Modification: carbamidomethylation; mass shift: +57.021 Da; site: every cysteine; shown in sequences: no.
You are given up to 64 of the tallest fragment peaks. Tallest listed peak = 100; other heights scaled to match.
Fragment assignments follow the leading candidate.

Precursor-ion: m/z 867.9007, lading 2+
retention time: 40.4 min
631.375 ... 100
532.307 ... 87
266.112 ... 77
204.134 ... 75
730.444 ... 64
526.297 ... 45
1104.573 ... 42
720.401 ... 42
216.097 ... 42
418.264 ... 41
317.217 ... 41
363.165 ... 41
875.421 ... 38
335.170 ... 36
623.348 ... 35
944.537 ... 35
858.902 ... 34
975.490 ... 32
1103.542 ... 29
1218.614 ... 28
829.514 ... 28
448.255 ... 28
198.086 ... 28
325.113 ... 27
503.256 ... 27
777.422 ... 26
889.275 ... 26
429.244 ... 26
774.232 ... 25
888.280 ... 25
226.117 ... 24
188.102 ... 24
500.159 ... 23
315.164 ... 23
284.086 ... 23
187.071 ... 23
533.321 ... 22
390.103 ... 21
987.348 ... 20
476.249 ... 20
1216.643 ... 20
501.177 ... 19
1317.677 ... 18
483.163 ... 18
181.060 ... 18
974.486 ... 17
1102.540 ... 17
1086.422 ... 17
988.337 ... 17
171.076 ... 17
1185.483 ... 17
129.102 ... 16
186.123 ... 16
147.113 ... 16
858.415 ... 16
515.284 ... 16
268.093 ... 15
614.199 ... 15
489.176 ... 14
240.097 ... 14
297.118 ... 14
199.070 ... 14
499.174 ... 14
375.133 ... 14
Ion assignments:
- 147.113: y1+ +K
- 204.134: y2+ +G
- 317.217: y3+ +L
- 418.264: y4+ +T
- 532.307: y5+ +N
- 631.375: y6+ +V
- 730.444: y7+ +V
- 829.514: y8+ +V
- 944.537: y9+ +D
- 1104.573: y10+ +C
- 1218.614: y11+ +N
- 216.097: b2+ +QS
- 129.102: y1-H2O+
- 186.123: y2-H2O+
- 515.284: y5-NH3+
- 198.086: b2-H2O+
- 199.070: b2-NH3+
- 499.174: b5-H2O+
- 500.159: b5-NH3+
- 614.199: b6-NH3+
- 774.232: b7-NH3+
- 888.280: b8-H2O+
- 987.348: b9-H2O+
- 988.337: b9-NH3+
- 1086.422: b10-H2O+
- 1185.483: b11-H2O+
- 188.102: a2+
- 858.902: prec-H2O++
- 187.071: int(GE)
- 315.164: int(VNT)
- 375.133: int(CDV)
- 489.176: int(NCDV)
Plausible peptides:
1. QSS[+27.9949]GENCDVVVNTLGK 85%
Molecular formula: C69H115N21O29S; Calculated mass: 1733.7890 Da; Explained intensity: 54%; Bond coverage: 12 of 15; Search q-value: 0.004; Protein's organism: Homo sapiens; Neutral mass: 1733.787 Da; Order not shown by the fragments: Q1-S2, S3-E5

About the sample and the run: The sample originates from Homo sapiens. Recorded for this sample: material: saliva. The peptides result from digestion with trypsin. Which instrument and fragmentation? Q Exactive and HCD.